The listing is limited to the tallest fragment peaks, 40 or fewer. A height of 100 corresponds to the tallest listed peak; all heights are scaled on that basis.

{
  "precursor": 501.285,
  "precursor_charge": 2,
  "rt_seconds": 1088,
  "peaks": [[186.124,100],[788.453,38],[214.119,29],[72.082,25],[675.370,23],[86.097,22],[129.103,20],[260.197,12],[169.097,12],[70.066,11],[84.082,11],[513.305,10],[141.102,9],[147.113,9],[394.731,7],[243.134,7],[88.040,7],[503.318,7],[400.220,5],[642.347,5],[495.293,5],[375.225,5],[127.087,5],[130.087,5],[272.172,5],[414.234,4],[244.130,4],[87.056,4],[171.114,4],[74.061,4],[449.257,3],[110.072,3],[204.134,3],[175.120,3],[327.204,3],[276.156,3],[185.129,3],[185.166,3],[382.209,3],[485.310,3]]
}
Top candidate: NVLGDKVEK, probability 0.99
Elemental formula: C43H76N12O15 | Intensity explained: 76% | Cleavages seen: 6 of 8 | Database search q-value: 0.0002 | Source protein: Histidine kinase/HSP90-like ATPase domain-containing protein (FUG_LOCUS511860, A0A2H3H888) | Residues: 548-556
Peak assignments: 72.082: imm. V, 84.082: imm. K-17, 86.097: imm. L/I, 87.056: a1, 88.040: imm. D, 129.103: y1-18, 130.087: y1-17, 147.113: y1, 171.114: LG internal, 186.124: a2, 214.119: b2, 244.130: DK internal, 276.156: y2, 327.204: b3, 375.225: y3, 394.731: y7^2+, 400.220: GDKV internal, 414.234: LGDK internal, 485.310: y4-18, 503.318: y4, 675.370: y6, 788.453: y7

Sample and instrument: The sample originates from Fusarium graminearum. Experimental condition: extract: stress granule-enriched fraction. Peptides were generated by digestion with trypsin. Spectrometer: Q Exactive.